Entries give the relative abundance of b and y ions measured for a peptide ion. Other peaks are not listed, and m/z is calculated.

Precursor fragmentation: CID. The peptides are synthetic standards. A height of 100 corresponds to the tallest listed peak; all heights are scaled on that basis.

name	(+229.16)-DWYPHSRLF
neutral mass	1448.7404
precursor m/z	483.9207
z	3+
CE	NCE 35
(166.086,4) "y1"
(261.655,1) "y4^2"
(279.170,1) "y2"
(330.185,23) "y5^2"
(345.197,58) "b1"
(378.711,95) "y6^2"
(435.271,77) "y3"
(460.243,4) "y7^2"
(464.729,25) "b5^2"
(508.245,2) "b6^2"
(522.303,70) "y4"
(531.276,38) "b2"
(553.283,38) "y8^2"
(586.296,9) "b7^2"
(642.838,4) "b8^2"
(659.362,50) "y5"
(694.340,100) "b3"
(756.415,63) "y6"
(791.393,3) "b4"

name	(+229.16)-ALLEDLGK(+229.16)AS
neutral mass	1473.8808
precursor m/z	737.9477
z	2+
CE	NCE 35
(301.207,26) "b1"
(414.291,32) "b2"
(474.764,1) "y7^2"
(527.375,27) "b3"
(534.345,6) "y3"
(587.848,4) "y9^2"
(591.366,30) "y4"
(649.908,75) "b8^2"
(656.418,46) "b4"
(685.426,66) "b9^2"
(704.450,98) "y5"
(771.445,100) "b5"
(819.477,30) "y6"
(884.529,58) "b6"
(941.551,6) "b7"
(948.520,31) "y7"
(1061.604,31) "y8"
(1174.688,21) "y9"
(1298.808,2) "b8"

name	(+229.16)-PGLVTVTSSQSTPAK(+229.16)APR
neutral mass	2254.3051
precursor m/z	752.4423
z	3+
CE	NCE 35
(272.172,2) "y2"
(343.209,3) "y3"
(384.244,5) "b2"
(386.256,2) "y5^2"
(434.782,8) "y6^2"
(485.306,3) "y7^2"
(497.328,12) "b3"
(528.822,4) "y8^2"
(592.851,2) "y9^2"
(596.397,14) "b4"
(636.367,6) "y10^2"
(679.883,10) "y11^2"
(697.445,12) "b5"
(700.467,2) "y4"
(730.407,100) "y12^2"
(771.504,2) "y5"
(779.941,5) "y13^2"
(796.513,11) "b6"
(830.465,16) "y14^2"
(868.557,29) "y6"
(879.999,18) "y15^2"
(897.561,7) "b7"
(936.541,4) "y16^2"
(957.059,8) "b15^2"
(965.052,3) "y17^2"
(969.604,6) "y7"
(984.593,5) "b8"
(992.578,8) "b16^2"
(1041.104,9) "b17^2"
(1056.636,9) "y8"
(1071.625,2) "b9"
(1184.695,3) "y9"
(1199.683,1) "b10"
(1271.727,3) "y10"
(1286.715,2) "b11"
(1358.759,3) "y11"
(1387.763,1) "b12"
(1459.807,3) "y12"

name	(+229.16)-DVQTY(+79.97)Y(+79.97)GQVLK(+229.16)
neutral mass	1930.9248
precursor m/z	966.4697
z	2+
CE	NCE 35
(345.197,62) "b1"
(376.276,100) "y1"
(387.258,2) "y5^2"
(444.266,66) "b2"
(489.360,75) "y2"
(572.324,47) "b3"
(588.428,27) "y3"
(630.287,2) "y7^2"
(673.372,14) "b4"
(716.487,9) "y4"
(773.508,21) "y5"
(794.375,3) "y10^2"
(916.401,15) "b5"
(1016.538,17) "y6"
(1159.431,11) "b6"
(1216.453,8) "b7"
(1259.568,12) "y7"
(1344.511,16) "b8"
(1360.615,22) "y8"
(1443.580,36) "b9"
(1556.664,39) "b10"
(1587.742,24) "y10"

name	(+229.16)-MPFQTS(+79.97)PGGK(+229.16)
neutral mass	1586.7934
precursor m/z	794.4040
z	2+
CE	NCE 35
(361.211,26) "b1"
(376.276,9) "y1"
(377.689,33) "y5^2"
(428.212,1) "y6^2"
(433.297,7) "y2"
(458.263,1) "b2"
(490.319,2) "y3"
(565.776,4) "y8^2"
(587.371,100) "y4"
(605.332,6) "b3"
(614.302,7) "y9^2"
(733.390,11) "b4"
(754.370,48) "y5"
(834.438,5) "b5"
(855.417,4) "y6"
(1001.436,1) "b6"
(1130.544,8) "y8"
(1155.511,5) "b8"
(1212.532,3) "b9"
(1227.597,19) "y9"

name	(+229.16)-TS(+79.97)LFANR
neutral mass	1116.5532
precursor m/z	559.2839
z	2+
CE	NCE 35
(175.119,11) "y1"
(254.137,1) "y4^2"
(289.162,14) "y2"
(331.218,10) "b1"
(360.199,33) "y3"
(394.179,4) "y6^2"
(498.216,22) "b2"
(507.267,41) "y4"
(611.300,9) "b3"
(620.352,100) "y5"
(758.369,36) "b4"
(787.350,4) "y6"
(829.406,20) "b5"
(943.449,18) "b6"

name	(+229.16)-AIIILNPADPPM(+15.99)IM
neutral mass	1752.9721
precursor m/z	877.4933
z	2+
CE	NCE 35
(507.231,2) "y4"
(527.375,1) "b3"
(604.283,79) "y5"
(640.460,2) "b4"
(719.310,10) "y6"
(753.544,10) "b5"
(867.586,13) "b6"
(887.400,9) "y8"
(1001.443,5) "y9"
(1035.676,14) "b8"
(1114.527,1) "y10"
(1150.703,100) "b9"
(1227.611,1) "y11"
(1247.756,2) "b10"

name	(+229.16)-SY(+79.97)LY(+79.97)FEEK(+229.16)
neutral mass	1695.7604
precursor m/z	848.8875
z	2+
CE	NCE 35
(317.202,15) "b1"
(376.276,100) "y1"
(505.318,49) "y2"
(512.733,1) "y5^2"
(560.232,27) "b2"
(634.361,34) "y3"
(673.316,25) "b3"
(690.790,5) "y7^2"
(781.429,38) "y4"
(916.346,22) "b4"
(1024.459,23) "y5"
(1063.414,25) "b5"
(1137.543,52) "y6"
(1192.457,55) "b6"
(1321.499,55) "b7"
(1380.573,14) "y7"

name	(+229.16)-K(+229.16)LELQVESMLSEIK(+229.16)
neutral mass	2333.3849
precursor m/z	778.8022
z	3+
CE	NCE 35
(376.276,60) "y1"
(415.281,18) "b3^2"
(471.823,9) "b4^2"
(475.283,3) "y6^2"
(489.360,54) "y2"
(535.852,52) "b5^2"
(585.387,42) "b6^2"
(587.428,2) "b1"
(618.402,34) "y3"
(649.908,59) "b7^2"
(693.424,74) "b8^2"
(696.884,10) "y10^2"
(700.512,4) "b2"
(705.434,100) "y4"
(753.426,1) "y11^2"
(758.944,45) "b9^2"
(815.486,66) "b10^2"
(817.947,3) "y12^2"
(818.518,42) "y5"
(829.555,4) "b3"
(859.002,30) "b11^2"
(923.523,35) "b12^2"
(942.639,5) "b4"
(949.559,14) "y6"
(980.065,20) "b13^2"
(1036.591,23) "y7"
(1070.697,6) "b5"
(1165.634,15) "y8"
(1169.766,4) "b6"
(1264.702,5) "y9"
(1298.808,3) "b7"
(1385.840,2) "b8"
(1392.761,1) "y10"
(1505.845,2) "y11"
(1516.881,2) "b9"

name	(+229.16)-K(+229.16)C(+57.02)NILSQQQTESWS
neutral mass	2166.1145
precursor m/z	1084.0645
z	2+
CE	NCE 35
(379.161,1) "y3"
(587.428,11) "b1"
(651.884,6) "b7^2"
(715.913,10) "b8^2"
(747.459,1) "b2"
(779.942,24) "b9^2"
(830.466,14) "b10^2"
(861.502,8) "b3"
(865.369,1) "y7"
(894.988,95) "b11^2"
(938.504,37) "b12^2"
(974.586,100) "b4"
(993.427,2) "y8"
(1031.543,61) "b13^2"
(1087.670,10) "b5"
(1174.702,7) "b6"
(1193.543,1) "y10"
(1302.760,9) "b7"
(1430.819,7) "b8"
(1558.878,3) "b9"
(1788.968,7) "b11"

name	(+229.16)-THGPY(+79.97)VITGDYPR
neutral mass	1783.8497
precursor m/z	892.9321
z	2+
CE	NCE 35
(272.172,5) "y2"
(331.218,13) "b1"
(411.211,1) "y7^2"
(435.235,87) "y3"
(460.745,3) "y8^2"
(468.277,26) "b2"
(482.728,2) "b6^2"
(525.298,16) "b3"
(539.270,5) "b7^2"
(550.262,5) "y4"
(582.260,1) "y9^2"
(607.283,17) "y5"
(618.305,4) "b9^2"
(622.351,2) "b4"
(630.787,3) "y10^2"
(659.297,5) "y11^2"
(675.818,8) "b10^2"
(708.331,16) "y6"
(727.827,19) "y12^2"
(757.350,8) "b11^2"
(805.876,14) "b12^2"
(821.415,29) "y7"
(865.381,37) "b5"
(920.484,6) "y8"
(964.449,9) "b6"
(1077.533,12) "b7"
(1163.513,7) "y9"
(1235.602,3) "b9"
(1260.566,27) "y10"
(1317.588,57) "y11"
(1350.629,100) "b10"
(1454.646,20) "y12"
(1513.693,19) "b11"
(1610.745,3) "b12"